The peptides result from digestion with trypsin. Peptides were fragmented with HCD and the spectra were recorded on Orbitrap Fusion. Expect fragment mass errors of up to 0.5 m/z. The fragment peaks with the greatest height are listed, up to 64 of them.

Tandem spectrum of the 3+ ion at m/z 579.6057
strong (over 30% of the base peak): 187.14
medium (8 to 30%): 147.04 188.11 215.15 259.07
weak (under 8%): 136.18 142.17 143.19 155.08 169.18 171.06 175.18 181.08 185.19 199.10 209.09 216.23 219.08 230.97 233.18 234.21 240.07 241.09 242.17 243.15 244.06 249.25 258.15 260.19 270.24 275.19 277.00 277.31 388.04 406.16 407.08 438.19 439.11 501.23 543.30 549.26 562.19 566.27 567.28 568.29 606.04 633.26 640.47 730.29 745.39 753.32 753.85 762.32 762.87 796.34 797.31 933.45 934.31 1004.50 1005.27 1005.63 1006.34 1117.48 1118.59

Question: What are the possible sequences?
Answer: TLEEFIAHDDQYQK, secure, 99%

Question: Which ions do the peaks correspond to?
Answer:
- 187.14: a2
- 215.15: b2
- 147.04: y1
- 136.18: immonium Y
- 933.45: y7
- 258.15: y2-NH3
- 1004.50: y8
- 934.31: y7 isotope
- 275.19: y2
- 796.34: y6
- 438.19: y3
- 549.26: y4-NH3
- 566.27: y4
- 1117.48: y9

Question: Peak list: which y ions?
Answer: y1, y2, y3, y4, y6, y7, y8 and y9.